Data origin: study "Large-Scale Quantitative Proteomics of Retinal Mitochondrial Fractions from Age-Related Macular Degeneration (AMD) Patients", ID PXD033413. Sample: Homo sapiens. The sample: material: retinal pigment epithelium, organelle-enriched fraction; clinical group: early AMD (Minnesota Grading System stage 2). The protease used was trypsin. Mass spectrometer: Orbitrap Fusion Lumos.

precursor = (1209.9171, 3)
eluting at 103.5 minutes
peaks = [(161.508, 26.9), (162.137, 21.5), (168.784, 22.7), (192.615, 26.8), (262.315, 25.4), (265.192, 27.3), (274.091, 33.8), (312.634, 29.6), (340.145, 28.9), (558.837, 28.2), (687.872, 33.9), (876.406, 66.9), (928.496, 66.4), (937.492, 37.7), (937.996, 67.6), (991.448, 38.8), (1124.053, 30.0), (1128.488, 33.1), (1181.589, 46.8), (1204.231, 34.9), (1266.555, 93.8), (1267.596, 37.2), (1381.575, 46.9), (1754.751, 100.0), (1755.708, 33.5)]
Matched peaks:
b12 2+	687.872
y8	876.406
b16-H2O 2+	928.496
b16 2+	937.492
b16 2+ M+1	937.996
y9	991.448
b20 2+	1181.589
parent-NH3 3+	1204.231
y12	1266.555
y13	1381.575
y16	1754.751
ID: LLRPSLAELHDELEKEPFEDGFAN[Deamidated]GEESTPTR (low)